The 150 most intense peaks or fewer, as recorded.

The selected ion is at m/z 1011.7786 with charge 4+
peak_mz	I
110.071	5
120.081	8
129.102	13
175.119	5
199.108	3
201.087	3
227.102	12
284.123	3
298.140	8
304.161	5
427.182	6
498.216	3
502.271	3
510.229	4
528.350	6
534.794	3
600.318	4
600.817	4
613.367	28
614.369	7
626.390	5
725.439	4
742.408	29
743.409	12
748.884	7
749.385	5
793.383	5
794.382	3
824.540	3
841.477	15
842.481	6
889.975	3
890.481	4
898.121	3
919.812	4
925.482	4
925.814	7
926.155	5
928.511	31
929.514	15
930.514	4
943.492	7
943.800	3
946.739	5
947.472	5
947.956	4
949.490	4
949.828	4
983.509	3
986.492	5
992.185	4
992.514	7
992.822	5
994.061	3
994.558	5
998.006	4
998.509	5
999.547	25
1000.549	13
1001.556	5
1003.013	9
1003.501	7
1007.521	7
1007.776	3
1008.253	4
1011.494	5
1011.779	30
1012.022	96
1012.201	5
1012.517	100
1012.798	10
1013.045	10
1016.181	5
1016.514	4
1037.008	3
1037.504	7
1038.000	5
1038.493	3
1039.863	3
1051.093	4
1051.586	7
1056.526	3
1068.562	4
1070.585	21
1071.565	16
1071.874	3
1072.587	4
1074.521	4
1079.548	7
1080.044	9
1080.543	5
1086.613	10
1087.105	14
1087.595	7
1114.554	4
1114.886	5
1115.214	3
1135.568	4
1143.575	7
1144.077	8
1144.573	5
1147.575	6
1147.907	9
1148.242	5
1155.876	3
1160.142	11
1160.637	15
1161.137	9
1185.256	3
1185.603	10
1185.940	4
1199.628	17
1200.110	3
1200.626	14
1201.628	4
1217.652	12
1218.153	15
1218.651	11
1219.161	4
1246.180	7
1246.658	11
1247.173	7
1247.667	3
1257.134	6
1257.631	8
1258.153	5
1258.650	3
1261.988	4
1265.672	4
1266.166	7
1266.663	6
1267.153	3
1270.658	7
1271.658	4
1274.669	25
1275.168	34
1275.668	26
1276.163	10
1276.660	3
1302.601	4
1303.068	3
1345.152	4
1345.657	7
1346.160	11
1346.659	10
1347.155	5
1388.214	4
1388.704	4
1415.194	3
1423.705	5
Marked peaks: 120.081: F immonium, 175.119: y1, 199.108: internal PT, 201.087: internal EA, 227.102: internal PE, 284.123: internal GPE, 298.140: internal PEA, 304.161: y2, 427.182: internal PEAE, 498.216: internal PEAEA, 528.350: b5, 600.318: y11^2+, 600.817: y11^2+ 13C, 613.367: y5, 614.369: y5 13C, 742.408: y6, 743.409: y6 13C, 748.884: y14^2+, 749.385: y14^2+ 13C, 841.477: y7, 842.481: y7 13C, 925.482: b28^3+, 925.814: b28^3+ 13C, 926.155: b28^3+ 13C2, 928.511: y8, 929.514: y8 13C, 930.514: y8 13C2, 992.185: b30^3+, 992.514: b30^3+ 13C, 994.061: b20^2+, 994.558: b20^2+ 13C, 999.547: y9, 1000.549: y9 13C, 1001.556: y9 13C2, 1007.521: prec-NH3^4+, 1007.776: prec-NH3^4+ 13C, 1011.779: prec^4+, 1012.022: prec^4+ 13C, 1051.093: b21^2+, 1051.586: b21^2+ 13C, 1070.585: y10, 1086.613: b22^2+, 1160.142: b23^2+, 1160.637: b23^2+ 13C, 1161.137: b23^2+ 13C2, 1199.628: y11, 1200.626: y11 13C, 1201.628: y11 13C2, 1217.652: b24^2+, 1218.153: b24^2+ 13C, 1218.651: b24^2+ 13C2, 1219.161: b24^2+ 13C3, 1265.672: b26-H2O^2+, 1266.166: b26-H2O^2+ 13C, 1266.663: b26-H2O^2+ 13C2, 1270.658: y12, 1271.658: y12 13C, 1274.669: b26^2+, 1275.168: b26^2+ 13C, 1275.668: b26^2+ 13C2, 1276.163: b26^2+ 13C3
Shortlist: {"KLTGKPTISVGSVGLKGDFTNAFDGGPEAEAASVEPLVER": "90%"}
Modifications: none
Chemical formula: C178H287N47O60
Precursor mass error: +0.0 ppm
Bonds covered: 17 of 39
From protein: NADH:flavin oxidoreductase/NADH oxidase (Amuc_1951, B2UNP8)
Location: 283-322
Organism: Akkermansia muciniphila
Precursor neutral mass: 4043.085 Da

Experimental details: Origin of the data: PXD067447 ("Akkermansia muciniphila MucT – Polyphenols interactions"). Sample source (organism): Akkermansia muciniphila ATCC BAA-835. Digest: trypsin. Measured on Orbitrap Exploris 480 (HCD).